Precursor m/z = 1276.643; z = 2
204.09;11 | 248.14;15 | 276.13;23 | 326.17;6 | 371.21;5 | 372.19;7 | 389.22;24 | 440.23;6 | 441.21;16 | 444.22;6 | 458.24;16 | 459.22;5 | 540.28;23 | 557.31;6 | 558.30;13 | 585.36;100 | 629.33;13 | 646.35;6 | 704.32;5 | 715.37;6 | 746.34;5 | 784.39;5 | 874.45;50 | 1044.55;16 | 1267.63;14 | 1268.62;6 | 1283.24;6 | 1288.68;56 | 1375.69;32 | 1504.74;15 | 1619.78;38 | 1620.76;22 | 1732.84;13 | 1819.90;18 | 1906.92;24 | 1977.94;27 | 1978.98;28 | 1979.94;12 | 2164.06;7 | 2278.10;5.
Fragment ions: {"585.36": "y5+", "874.45": "y8+", "1044.55": "y10+", "1288.68": "y12+", "1375.69": "y13+", "1504.74": "y14+", "1619.78": "y15+", "1732.84": "y16+", "1819.90": "y17+", "1906.92": "y18+", "1977.94": "y19+", "2164.06": "y21+", "276.13": "b2+", "389.22": "b3+", "646.35": "b6+", "371.21": "b3-H2O+", "372.19": "b3-NH3+", "458.24": "b4-H2O+", "459.22": "b4-NH3+", "557.31": "b5-H2O+", "558.30": "b5-NH3+", "629.33": "b6-NH3+", "715.37": "b7-H2O+", "248.14": "a2+", "1267.63": "p-H2O++", "326.17": "int(PEV)"}
Leading candidate: QFISVASSIDESPFGISSDPEVLK (0.99)
Mods: none; Molecular formula: C114H178N26O40; Bonds covered: 13 of 23

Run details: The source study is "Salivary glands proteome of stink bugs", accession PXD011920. Comparative proteomics of salivary glands from two phytophagous stink bugs, the invasive brown marmorated stink bug and the native southern green stink bug, to characterise salivary proteins potentially involved in plant-insect interactions. Salivary glands were dissected from mature females of each species and analysed by LC-MS/MS. Sample conditions: material: salivary glands (mature females); extract: soluble protein, trypsin digest. Digest: trypsin. For these measurements the instrument was Q Exactive Plus.